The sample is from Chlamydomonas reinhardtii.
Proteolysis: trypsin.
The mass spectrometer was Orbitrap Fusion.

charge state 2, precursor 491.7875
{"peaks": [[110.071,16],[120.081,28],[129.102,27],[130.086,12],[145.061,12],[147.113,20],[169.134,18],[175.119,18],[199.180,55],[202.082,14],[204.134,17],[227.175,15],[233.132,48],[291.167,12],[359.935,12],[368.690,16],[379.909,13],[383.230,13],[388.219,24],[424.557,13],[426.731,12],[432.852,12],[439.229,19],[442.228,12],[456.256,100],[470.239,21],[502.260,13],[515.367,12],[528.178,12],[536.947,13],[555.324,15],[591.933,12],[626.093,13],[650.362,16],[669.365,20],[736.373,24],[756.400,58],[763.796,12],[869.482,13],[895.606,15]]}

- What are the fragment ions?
  175.119 y1, 456.256 y4, 555.324 y5, 669.365 y6, 756.400 y7, 869.482 y8, 227.175 b2, 439.229 y4-NH3, 426.731 y8-NH3^2+, 199.180 a2

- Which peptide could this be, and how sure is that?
  LLSNVPPSR
Assignment confidence: firm

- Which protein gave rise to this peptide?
  ribose-phosphate diphosphokinase (CHLRE_09g394550v5, A0A2K3DD97), residues 148 to 156.

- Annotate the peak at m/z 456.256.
  m/z 456.256 corresponds to y4, i.e. the last 4 residues (PPSR), charge 1+.

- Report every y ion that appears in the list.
  y1, y4, y5, y6, y7 and y8.